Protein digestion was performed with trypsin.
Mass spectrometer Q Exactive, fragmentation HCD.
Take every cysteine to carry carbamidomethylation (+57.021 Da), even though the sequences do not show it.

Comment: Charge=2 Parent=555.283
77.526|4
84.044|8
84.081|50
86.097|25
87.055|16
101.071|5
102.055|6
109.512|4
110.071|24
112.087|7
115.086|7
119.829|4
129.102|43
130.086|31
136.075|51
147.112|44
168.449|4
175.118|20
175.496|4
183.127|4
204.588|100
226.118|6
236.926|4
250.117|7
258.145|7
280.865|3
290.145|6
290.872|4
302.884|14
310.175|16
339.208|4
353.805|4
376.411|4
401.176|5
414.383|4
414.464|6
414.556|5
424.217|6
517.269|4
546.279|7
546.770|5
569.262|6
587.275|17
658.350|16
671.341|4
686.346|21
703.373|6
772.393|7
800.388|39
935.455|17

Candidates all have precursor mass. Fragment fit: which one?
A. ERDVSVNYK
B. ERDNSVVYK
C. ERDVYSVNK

Option A. Ion types: b and y; matched: 7 for A, 4 for B and 2 for C.

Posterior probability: 98%
Annotated peaks: immonium E-H2O at 84.04, immonium K-NH3 at 84.08, immonium N at 87.06, a1 at 102.06, immonium R-NH3 at 112.09, y1-H2O at 129.10, y1-NH3 at 130.09, immonium Y at 136.08, y1 at 147.11, y2 at 310.18, b3 at 401.18, y3 at 424.22, precursor-H2O++ at 546.28, precursor-NH3++ at 546.77, b5-H2O at 569.26, b5 at 587.28, a6 at 658.35, b6 at 686.35, a7 at 772.39, b7 at 800.39